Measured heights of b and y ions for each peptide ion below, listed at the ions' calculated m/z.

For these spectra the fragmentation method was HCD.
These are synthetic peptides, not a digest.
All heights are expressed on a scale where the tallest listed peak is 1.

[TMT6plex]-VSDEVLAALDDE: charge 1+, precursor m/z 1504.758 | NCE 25
BEGIN PEAKS
329.239	0.130 = b1
416.271	0.060 = b2
531.298	0.460 = b3
562.235	0.010 = y5
633.273	0.020 = y6
660.340	0.270 = b4
746.357	0.030 = y7
759.409	0.660 = b5
872.493	0.860 = b6
943.530	1.000 = b7
1014.567	0.960 = b8
1127.651	0.580 = b9
1176.527	0.020 = y11
1242.678	0.520 = b10
1357.705	0.310 = b11
END PEAKS

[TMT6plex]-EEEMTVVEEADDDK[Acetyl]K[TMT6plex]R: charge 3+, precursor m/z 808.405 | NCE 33
BEGIN PEAKS
175.119	0.300 = y1
266.692	0.040 = y2(2+)
351.745	0.770 = y3(2+)
359.213	0.220 = b1
409.258	0.780 = y4(2+)
466.772	1.000 = y5(2+)
488.255	0.170 = b2
524.285	0.100 = y6(2+)
559.804	0.340 = y7(2+)
617.298	0.260 = b3
624.325	0.260 = y8(2+)
688.846	0.070 = y9(2+)
702.482	0.090 = y3
738.381	0.150 = y10(2+)
748.339	0.190 = b4
787.915	0.050 = y11(2+)
817.509	0.070 = y4
838.439	0.070 = y12(2+)
849.386	0.370 = b5
903.959	0.120 = y13(2+)
932.536	0.090 = y5
948.455	0.340 = b6
968.480	0.090 = y14(2+)
1033.001	0.150 = y15(2+)
1047.523	0.230 = b7
1118.600	0.080 = y7
1125.048	0.240 = b15(2+)
1176.566	0.090 = b8
1247.643	0.060 = y8
1305.608	0.080 = b9
1376.686	0.070 = y9
1491.672	0.060 = b11
END PEAKS

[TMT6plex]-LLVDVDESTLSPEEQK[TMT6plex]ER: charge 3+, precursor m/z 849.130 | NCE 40
BEGIN PEAKS
175.119	0.270 = y1
304.162	0.030 = y2
331.213	0.040 = y3(2+)
343.254	0.640 = b1
395.243	0.050 = y4(2+)
456.338	0.520 = b2
459.764	0.080 = y5(2+)
555.407	0.340 = b3
572.812	0.170 = y7(2+)
616.328	0.100 = y8(2+)
661.419	0.040 = y3
670.434	1.000 = b4
766.910	0.030 = y11(2+)
769.502	0.220 = b5
789.478	0.090 = y4
831.431	0.090 = y12(2+)
884.529	0.550 = b6
918.521	0.100 = y5
938.479	0.070 = y14(2+)
1013.572	0.160 = b7
1045.526	0.030 = y16(2+)
1047.563	0.050 = y6
1100.604	0.090 = b8
1144.616	0.430 = y7
1201.651	0.080 = b9
1231.648	0.280 = y8
1344.732	0.110 = y9
1401.767	0.040 = b11
1445.780	0.080 = y10
1532.812	0.080 = y11
1776.881	0.040 = y13
END PEAKS